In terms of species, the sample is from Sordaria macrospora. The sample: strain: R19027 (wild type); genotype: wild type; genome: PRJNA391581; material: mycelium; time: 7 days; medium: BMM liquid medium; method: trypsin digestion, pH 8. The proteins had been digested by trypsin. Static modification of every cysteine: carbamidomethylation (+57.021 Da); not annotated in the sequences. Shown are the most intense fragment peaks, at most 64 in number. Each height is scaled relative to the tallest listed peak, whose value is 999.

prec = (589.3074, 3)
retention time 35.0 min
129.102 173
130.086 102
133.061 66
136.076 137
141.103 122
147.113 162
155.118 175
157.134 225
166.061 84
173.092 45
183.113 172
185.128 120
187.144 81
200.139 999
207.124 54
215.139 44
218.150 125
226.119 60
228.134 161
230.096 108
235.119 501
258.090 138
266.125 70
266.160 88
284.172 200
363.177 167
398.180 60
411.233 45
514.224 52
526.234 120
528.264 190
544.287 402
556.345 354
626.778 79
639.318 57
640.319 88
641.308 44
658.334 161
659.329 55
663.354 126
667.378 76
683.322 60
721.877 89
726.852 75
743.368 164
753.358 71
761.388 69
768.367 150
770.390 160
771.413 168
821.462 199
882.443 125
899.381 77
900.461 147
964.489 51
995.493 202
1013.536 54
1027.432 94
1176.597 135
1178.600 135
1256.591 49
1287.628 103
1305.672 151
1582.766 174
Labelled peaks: y_1 +K = 147.11, y_2 +H = 284.17, y_4 +PY = 544.29, y_5 +N = 658.33, y_6 +I = 771.41, y_7 +E = 900.46, y_8 +I = 1013.54, y_9 +Y = 1176.60, b_2 +NI = 228.13, b_8 = 995.49, y_1-H2O = 129.10, y_1-NH3 = 130.09, y_2-H2O = 266.16, y_5-NH3 = 641.31, y_7-H2O = 882.44, y_10-NH3 = 1287.63, a_2 = 200.14, internal PHQ = 363.18, internal PYH = 398.18, internal PHQYIE = 768.37, Y immonium = 136.08
Leading candidate: NIPHQYIEINPYHK
P(correct): 99%
Competing matches: none close
Theoretical neutral mass: 1764.8948 Da
Taxon: Sordaria macrospora
Observed mass: 1764.900 Da
Stretches of unproven order: N1-I2, P3-Q5, P11-Y12